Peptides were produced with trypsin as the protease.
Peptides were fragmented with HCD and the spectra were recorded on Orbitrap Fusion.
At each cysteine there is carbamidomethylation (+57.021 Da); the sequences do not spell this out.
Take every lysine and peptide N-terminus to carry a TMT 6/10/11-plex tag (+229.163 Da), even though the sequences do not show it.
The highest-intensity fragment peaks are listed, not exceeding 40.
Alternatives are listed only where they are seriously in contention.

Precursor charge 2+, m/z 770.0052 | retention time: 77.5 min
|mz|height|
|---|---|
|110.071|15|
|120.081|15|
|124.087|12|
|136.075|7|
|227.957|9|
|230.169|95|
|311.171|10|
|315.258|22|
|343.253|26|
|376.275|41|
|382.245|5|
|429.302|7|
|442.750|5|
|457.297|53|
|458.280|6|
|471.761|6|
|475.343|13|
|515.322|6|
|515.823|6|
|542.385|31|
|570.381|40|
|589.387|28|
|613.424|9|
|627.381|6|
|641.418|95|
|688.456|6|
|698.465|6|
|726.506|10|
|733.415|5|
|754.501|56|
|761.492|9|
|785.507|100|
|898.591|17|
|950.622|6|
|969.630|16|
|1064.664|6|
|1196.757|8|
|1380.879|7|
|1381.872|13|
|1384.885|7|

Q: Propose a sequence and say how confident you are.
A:
* LNIALPVNVK	very strong, 99%

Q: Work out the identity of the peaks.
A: 230.169 [cleaved tag] | 311.171 [int(PVN)] | 315.258 [a1+] | 343.253 [b1+] | 376.275 [y1+] | 429.302 [a2+] | 457.297 [b2+] | 475.343 [y2+] | 542.385 [a3+] | 570.381 [b3+] | 589.387 [y3+] | 613.424 [a4+] | 641.418 [b4+] | 688.456 [y4+] | 726.506 [a5+] | 754.501 [b5+] | 761.492 [precursor-NH3++] | 785.507 [y5+] | 898.591 [y6+] | 950.622 [b7+] | 969.630 [y7+] | 1064.664 [b8+] | 1196.757 [y9+]

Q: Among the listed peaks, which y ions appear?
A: y1, y2, y3, y4, y5, y6, y7 and y9.